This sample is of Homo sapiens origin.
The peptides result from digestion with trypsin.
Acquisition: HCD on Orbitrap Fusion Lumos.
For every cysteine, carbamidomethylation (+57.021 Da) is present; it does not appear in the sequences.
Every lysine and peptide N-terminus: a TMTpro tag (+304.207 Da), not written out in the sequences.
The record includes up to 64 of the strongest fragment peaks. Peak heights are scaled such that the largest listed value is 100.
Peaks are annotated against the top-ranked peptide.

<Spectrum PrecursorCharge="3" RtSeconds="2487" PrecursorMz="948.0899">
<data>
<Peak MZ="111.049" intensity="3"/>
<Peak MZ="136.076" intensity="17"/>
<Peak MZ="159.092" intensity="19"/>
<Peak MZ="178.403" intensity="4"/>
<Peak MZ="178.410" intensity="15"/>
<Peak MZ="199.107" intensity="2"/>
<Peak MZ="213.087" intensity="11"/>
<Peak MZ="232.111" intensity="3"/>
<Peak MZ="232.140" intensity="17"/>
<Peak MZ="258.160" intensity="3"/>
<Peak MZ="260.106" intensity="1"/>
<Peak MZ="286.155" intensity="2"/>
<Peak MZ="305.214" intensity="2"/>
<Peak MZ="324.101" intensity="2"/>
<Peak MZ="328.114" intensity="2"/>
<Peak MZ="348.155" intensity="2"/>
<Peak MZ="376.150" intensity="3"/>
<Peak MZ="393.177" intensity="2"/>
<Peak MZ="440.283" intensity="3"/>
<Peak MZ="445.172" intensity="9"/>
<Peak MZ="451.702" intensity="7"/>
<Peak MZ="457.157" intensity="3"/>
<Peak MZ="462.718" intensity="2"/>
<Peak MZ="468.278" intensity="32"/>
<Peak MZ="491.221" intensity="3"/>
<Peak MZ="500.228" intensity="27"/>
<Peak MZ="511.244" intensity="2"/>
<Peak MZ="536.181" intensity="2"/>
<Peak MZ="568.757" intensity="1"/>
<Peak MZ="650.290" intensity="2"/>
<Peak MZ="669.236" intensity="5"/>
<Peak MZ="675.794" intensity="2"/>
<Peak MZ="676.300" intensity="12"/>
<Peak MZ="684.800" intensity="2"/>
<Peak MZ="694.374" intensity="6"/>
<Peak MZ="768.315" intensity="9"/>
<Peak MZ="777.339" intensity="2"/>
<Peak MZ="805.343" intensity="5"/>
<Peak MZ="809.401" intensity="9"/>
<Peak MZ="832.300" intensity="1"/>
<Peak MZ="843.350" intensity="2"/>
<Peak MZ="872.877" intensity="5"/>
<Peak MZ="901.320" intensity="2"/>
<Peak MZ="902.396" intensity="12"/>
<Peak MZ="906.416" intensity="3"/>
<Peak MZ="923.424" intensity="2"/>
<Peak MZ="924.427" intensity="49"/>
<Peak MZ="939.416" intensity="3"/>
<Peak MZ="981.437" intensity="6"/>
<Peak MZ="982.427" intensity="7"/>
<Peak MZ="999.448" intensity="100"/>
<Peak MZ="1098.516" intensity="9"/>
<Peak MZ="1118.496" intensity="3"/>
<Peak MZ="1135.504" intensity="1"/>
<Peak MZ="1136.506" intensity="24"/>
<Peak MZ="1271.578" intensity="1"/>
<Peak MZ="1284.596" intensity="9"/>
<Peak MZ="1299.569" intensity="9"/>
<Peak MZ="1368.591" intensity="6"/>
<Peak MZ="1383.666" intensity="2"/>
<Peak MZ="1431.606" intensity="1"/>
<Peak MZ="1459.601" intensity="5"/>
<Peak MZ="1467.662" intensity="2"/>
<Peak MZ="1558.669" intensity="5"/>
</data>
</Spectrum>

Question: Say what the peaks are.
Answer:
y2 232.140
y5 491.221
y7 676.300
y8 805.343
y9 902.396
y9²⁺ 451.702
y10 999.448
y10²⁺ 500.228
y11 1098.516
y12 1284.596
y13 1383.666
b1 468.278
b3 694.374
b4 809.401
b5 924.427
b7 1136.506
b8 1299.569
b9 1459.601
b10 1558.669
y10-H2O 981.437
y10-NH3 982.427
b5-H2O 906.416
b7-H2O 1118.496
a1 440.283
a8 1271.578
a9 1431.606
internal-DP 213.087
internal-CV-CO 232.111
internal-VW-CO 258.160
internal-CV 260.106
internal-VW 286.155
internal-YC 324.101
internal-DDP 328.114
internal-PDY 376.150
internal-PEDD 457.157
internal-PDYC 536.181
internal-PEDDPD 669.236
imm(Y) 136.076
imm(W) 159.092
tag ion 305.214

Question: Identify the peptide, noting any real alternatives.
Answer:
1. YPEDDPDYCVWVPPEGQSGDGR [0.99]

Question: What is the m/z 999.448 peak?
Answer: m/z 999.448 is y10: the last 10 residues (PPEGQSGDGR), charge 1+.

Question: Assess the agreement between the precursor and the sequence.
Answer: That is an error of -1.2 ppm, since the calculated m/z is 948.0910.

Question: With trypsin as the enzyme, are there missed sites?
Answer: No.